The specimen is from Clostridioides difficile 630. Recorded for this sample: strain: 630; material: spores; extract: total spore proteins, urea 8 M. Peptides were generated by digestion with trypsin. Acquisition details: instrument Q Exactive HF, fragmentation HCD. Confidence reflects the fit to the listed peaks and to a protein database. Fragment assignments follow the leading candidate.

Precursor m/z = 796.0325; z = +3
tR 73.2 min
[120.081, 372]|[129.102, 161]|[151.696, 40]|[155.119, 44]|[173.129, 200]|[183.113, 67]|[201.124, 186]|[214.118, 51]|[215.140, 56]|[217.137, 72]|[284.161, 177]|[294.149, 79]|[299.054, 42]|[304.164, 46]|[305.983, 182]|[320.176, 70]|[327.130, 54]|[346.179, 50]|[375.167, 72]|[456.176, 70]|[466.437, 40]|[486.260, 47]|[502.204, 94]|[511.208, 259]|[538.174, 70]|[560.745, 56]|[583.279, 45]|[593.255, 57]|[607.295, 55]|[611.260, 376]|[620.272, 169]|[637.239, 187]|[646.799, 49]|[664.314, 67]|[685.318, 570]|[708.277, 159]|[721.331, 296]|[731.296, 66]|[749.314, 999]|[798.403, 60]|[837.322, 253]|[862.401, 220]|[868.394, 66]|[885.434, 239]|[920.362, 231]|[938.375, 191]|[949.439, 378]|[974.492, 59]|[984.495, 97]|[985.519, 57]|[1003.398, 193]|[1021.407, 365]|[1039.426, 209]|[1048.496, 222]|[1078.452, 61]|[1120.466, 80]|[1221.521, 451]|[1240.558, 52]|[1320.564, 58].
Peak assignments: y_2+ = 294.149, y_6+ = 749.314, y_6++ = 375.167, y_7+ = 862.401, y_8+ = 949.439, y_9+ = 1048.496, b_5+ = 538.174, b_6+ = 637.239, b_7+ = 708.277, b_8+ = 837.322, b_9+ = 938.375, b_10+ = 1039.426, b_12++ = 620.272, y_1-H2O+ = 129.102, y_6-CH4SO+ = 685.318, y_6-H2O+ = 731.296, y_7-CH4SO+ = 798.403, y_8-CH4SO+ = 885.434, y_18-H2O++ = 984.495, b_9-H2O+ = 920.362, b_10-H2O+ = 1021.407, b_10-H2O++ = 511.208, b_11-H2O+ = 1120.466, b_11-H2O++ = 560.745, b_12-H2O+ = 1221.521, b_12-H2O++ = 611.260, b_13-H2O+ = 1320.564, internal TV-CO = 173.129, internal TV-H2O = 183.113, internal TV = 201.124, internal PND = 327.130, internal PNDE = 456.176
Peptide candidates:
1. C(pyrocam)AADHVAETTVTVVSLPNDEM(ox)K | 70%